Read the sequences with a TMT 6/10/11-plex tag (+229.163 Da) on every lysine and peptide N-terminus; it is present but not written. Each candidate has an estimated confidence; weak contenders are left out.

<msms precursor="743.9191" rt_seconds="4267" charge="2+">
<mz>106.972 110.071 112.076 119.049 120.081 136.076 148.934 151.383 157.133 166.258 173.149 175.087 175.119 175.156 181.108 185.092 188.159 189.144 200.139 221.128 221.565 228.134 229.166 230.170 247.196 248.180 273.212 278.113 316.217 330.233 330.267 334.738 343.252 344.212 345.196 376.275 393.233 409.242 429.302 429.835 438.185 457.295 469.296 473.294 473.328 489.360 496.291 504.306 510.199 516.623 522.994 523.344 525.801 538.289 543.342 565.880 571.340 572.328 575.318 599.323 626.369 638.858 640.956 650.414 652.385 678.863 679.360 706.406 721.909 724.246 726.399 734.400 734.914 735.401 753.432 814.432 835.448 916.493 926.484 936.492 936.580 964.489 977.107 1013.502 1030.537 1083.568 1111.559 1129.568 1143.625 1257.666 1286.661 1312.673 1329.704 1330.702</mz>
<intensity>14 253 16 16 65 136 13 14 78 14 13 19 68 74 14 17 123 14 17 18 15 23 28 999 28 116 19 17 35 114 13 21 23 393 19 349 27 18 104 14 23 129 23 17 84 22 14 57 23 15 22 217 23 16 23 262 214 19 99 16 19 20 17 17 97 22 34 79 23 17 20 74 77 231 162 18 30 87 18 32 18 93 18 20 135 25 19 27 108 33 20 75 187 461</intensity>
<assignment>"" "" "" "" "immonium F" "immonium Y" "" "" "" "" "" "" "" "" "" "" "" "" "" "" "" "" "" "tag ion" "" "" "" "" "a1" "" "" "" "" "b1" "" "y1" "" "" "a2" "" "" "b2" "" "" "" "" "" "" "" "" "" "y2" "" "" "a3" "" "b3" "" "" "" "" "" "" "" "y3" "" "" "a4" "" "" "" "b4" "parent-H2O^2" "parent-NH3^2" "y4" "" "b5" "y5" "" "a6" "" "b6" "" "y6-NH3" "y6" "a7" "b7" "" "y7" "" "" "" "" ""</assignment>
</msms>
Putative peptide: NINYTEFK
Confidence: 99%
Cleavages seen: 7 of 7 | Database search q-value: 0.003 | Source protein: CCR4-NOT transcription complex subunit 4, putative (PF3D7_1235300, Q8I569) | Organism: Plasmodium falciparum | Neutral mass: 1485.824 Da | Cleavage: one end was not made by the enzyme | Order taken from the database: none

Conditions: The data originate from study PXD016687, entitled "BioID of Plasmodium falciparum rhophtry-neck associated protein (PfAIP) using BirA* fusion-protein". The analysed material came from Plasmodium falciparum. Conditions of this sample: material: schizont-infected erythrocytes; genotype: PfAIP-2xFKBP-GFP with mCherry-FRB-BirA* ligase; extract: streptavidin enrichment of biotinylated proteins; method: TMT labelling, nanoLC-MS/MS Q Exactive Plus, positive DDA; mixed samples: rapalog-treated and untreated. The protein sample was treated with trypsin for digestion.